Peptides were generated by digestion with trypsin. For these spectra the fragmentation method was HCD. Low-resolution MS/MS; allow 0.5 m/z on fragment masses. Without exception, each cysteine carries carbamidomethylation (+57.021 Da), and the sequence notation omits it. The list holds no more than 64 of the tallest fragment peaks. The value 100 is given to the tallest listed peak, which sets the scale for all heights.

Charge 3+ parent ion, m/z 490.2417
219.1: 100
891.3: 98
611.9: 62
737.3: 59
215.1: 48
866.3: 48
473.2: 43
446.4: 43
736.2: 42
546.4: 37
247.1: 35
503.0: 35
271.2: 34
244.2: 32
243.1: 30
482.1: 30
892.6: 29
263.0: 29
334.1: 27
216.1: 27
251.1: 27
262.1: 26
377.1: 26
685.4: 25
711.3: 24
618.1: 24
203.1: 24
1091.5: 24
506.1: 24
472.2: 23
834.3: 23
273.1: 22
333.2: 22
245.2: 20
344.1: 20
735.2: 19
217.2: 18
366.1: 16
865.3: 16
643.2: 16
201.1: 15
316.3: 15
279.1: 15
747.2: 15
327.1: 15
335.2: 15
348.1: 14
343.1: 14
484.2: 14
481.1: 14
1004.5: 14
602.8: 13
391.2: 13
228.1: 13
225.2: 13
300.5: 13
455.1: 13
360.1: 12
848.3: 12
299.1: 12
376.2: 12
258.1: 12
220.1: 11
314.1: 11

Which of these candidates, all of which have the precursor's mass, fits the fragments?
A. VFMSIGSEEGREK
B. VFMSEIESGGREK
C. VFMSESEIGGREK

A

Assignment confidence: almost certain, 99%
Assigned peaks:
618.1,y(5)
747.2,y(6)
834.3,y(7)
279.1,y(7)(3+)
891.3,y(8)
446.4,y(8)(2+)
1004.5,y(9)
503.0,y(9)(2+)
1091.5,y(10)
546.4,y(10)(2+)
611.9,y(11)(2+)
685.4,y(12)(2+)
247.1,b(2)
258.1,y(2)-H2O
360.1,b(3)-H2O
219.1,a(2)